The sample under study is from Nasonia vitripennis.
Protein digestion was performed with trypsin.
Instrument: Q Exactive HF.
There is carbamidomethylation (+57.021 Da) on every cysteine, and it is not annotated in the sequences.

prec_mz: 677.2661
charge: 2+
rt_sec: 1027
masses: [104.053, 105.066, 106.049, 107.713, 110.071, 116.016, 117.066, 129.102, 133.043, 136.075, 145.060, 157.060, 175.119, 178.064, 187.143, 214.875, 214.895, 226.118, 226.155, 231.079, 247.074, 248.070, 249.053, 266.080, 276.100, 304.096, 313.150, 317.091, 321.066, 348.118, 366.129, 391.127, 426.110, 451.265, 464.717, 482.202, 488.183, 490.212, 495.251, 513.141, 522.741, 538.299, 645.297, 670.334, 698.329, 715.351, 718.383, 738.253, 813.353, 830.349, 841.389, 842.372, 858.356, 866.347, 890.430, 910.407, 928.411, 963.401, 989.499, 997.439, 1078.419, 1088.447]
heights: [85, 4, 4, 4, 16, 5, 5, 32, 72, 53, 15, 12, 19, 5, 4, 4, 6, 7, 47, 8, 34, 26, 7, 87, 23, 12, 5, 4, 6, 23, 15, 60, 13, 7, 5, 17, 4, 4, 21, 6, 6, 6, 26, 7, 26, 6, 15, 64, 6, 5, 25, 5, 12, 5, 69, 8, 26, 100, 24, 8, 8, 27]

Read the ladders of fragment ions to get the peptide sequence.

Given a precursor m/z of 677.2661 and a charge of 2+, the neutral mass equals 1352.518 Da.

Series: y; read from: C-terminus; start: water plus a proton (19.018):
y1 106.049: +87.031 = S
y2 266.080: +160.031 = C(+57.02)
y3 426.110: +160.030 = C(+57.02)
y4 513.141: +87.031 = S
y6 738.253: +225.112 = maybe P + Q; order not shown
y7 866.347: +128.094 = K
y8 963.401: +97.054 = P
y9 1078.419: +115.018 = D
Beyond the last y ion, up to the whole peptide (MH+): 275.11 = maybe M(+15.99) + Q; order not shown

The b ladder begins at 1.007 (a proton) and is read from the N-terminus:
b2 145.060: +144.053 = maybe G + S; order not shown
b3 276.100: +131.040 = M
b4 391.127: +115.027 = D
b5 488.183: +97.056 = P
b? 841.389: +353.206 = an unread stretch
b? 928.411: +87.022 = S
b? 1088.447: +160.036 = C(+57.02)
From the final b ion to the full peptide (MH+, water subtracted): 247.07 = maybe C(+57.02) + S; order not shown

Combined: <144.053>MDPK<225.112>SCCS. These steps give only the mass of each gap.

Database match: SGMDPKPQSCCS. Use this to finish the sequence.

SG accounts for the 144.053 gap (calc. 144.053).
PQ accounts for the 225.112 gap (calc. 225.111).
Total: 1352.516 Da calculated, 1352.518 Da from the precursor.

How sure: 99%
Annotated peaks: immonium M (104.053), y1 (106.049), a2 (117.066), immonium C(cam) (133.043), b2 (145.060), int. PQ (226.118), int. PK (226.155), int. MD (247.074), y2-H2O (248.070), y2 (266.080), b3 (276.100), int. GMD (304.096), int. PQS (313.150), int. CC (321.066), b4 (391.127), y3 (426.110), int. PKPQ (451.265), b9++ (464.717), y8++ (482.202), b5 (488.183), y4 (513.141), int. PKPQS (538.299), int. PKPQSC (698.329), y6 (738.253), b8 (841.389), y7 (866.347), b9-H2O (910.407), b9 (928.411), y8 (963.401), y9 (1078.419), b10 (1088.447)